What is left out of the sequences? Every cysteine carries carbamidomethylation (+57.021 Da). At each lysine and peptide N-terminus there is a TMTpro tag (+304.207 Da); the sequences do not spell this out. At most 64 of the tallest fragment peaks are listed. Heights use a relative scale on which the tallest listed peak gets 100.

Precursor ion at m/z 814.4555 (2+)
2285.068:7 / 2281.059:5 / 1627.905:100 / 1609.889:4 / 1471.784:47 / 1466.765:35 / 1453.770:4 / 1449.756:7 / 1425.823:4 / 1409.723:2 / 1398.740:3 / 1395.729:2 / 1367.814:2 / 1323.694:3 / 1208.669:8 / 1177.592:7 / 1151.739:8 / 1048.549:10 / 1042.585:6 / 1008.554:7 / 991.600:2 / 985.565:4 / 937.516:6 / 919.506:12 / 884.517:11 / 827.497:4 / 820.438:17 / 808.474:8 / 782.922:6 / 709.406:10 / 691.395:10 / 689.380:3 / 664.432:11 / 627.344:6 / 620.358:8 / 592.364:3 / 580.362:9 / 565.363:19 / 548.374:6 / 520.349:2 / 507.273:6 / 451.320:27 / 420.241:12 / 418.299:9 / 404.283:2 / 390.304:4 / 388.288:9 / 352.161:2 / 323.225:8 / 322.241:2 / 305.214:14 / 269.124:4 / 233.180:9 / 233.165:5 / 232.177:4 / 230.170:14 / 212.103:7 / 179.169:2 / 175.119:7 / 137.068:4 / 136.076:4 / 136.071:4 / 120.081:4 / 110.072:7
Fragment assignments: 451.320 y1 +K, 580.362 y2 +E, 709.406 y3 +E, 808.474 y4 +V, 937.516 y5 +E, 1008.554 y6 +A, 1208.669 y8 +SL, 420.241 b1 +D, 507.273 b2 +S, 620.358 b3 +L, 691.395 b4 +A, 820.438 b5 +E, 919.506 b6 +V, 1048.549 b7 +E, 1177.592 b8 +E, 592.364 a3, 1627.905 prec, 305.214 whole tag
Top hit: DSLAEVEEK 99%
Molecular formula: C58[13C]14H120N12[15N]4O25; Monoisotopic mass: 1626.8962 Da; Species: Python bivittatus; Residues whose order the peaks leave open: none

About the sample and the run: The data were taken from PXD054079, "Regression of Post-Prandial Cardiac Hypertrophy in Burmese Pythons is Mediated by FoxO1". The material is from Python bivittatus. Sample details: material: heart ventricle tissue; mixed: pooled feeding timepoints (TMT multiplex). Cleavage enzyme: trypsin. The data come from Q Exactive HF-X. Fragment m/z values are singly charged equivalents where a charge could be assigned, and as recorded otherwise.